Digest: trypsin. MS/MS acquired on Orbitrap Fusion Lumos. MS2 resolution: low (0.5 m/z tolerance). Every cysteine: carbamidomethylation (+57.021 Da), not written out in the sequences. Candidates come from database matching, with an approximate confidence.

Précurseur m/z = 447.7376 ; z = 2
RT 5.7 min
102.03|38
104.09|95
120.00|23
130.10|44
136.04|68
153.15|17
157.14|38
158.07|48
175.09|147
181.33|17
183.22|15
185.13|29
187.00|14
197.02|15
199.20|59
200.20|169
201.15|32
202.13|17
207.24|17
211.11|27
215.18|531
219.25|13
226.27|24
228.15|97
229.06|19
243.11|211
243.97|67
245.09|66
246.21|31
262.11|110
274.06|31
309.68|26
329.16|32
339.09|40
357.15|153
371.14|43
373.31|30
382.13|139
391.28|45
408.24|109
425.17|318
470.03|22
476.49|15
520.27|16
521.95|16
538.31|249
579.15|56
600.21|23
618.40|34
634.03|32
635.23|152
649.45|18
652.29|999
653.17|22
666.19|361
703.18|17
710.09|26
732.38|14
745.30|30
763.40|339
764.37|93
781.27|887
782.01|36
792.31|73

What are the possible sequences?
IENIYSR (99%)

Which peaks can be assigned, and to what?
175.09 -> y1 | 262.11 -> y2 | 425.17 -> y3 | 538.31 -> y4 | 652.29 -> y5 | 781.27 -> y6 | 391.28 -> y6^2 | 243.11 -> b2 | 357.15 -> b3 | 157.14 -> y1-H2O | 158.07 -> y1-NH3 | 408.24 -> y3-NH3 | 635.23 -> y5-NH3 | 382.13 -> y6-H2O^2 | 339.09 -> b3-H2O | 215.18 -> a2 | 329.16 -> a3 | 136.04 -> Y immonium | 653.17 -> y5+i